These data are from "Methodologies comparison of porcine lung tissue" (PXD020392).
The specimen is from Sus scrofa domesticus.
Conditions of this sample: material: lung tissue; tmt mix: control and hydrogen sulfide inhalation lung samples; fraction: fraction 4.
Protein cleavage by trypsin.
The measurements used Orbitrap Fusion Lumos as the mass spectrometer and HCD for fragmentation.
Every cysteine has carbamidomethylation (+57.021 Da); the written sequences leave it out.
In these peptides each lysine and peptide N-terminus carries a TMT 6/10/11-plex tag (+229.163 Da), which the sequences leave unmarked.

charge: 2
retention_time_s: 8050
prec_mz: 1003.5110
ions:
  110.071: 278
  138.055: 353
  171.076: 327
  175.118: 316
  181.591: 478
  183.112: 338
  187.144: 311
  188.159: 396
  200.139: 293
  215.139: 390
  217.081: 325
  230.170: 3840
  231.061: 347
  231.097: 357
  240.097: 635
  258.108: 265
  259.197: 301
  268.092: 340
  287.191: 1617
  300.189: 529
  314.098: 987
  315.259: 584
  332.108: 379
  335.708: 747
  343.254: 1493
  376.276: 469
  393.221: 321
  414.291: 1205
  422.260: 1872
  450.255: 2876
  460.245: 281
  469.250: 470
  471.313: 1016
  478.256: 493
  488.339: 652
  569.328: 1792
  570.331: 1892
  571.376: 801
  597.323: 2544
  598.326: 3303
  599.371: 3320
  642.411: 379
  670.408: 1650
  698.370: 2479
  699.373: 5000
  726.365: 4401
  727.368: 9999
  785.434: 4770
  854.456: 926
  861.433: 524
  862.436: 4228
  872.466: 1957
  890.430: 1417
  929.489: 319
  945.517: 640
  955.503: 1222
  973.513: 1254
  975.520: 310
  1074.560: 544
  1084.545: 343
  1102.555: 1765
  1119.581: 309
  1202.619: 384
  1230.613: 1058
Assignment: LAGQADSTEQVDDTILT, 0.99
Calculated monoisotopic mass: 2005.0054 Da
Intensity explained: 36%
Cleavages seen: 10 of 16
Precursor neutral mass: 2005.007 Da
Order not shown by the fragments: V11-T17
Matched peaks: {"b6": 785.43, "intact tag": 230.17, "b4": 599.37, "b7": 872.47, "b9": 1102.56, "b5": 670.41, "b1": 343.25, "b8": 973.51, "b8-H2O": 955.50, "b2": 414.29, "b10": 1230.61, "b3": 471.31, "internal DDT-H2O": 314.10, "b7-H2O": 854.46, "a4": 571.38, "a8": 945.52, "a1": 315.26, "a9": 1074.56, "y2-H2O": 215.14, "a10": 1202.62, "internal DDT": 332.11, "a5": 642.41, "b9-H2O": 1084.55}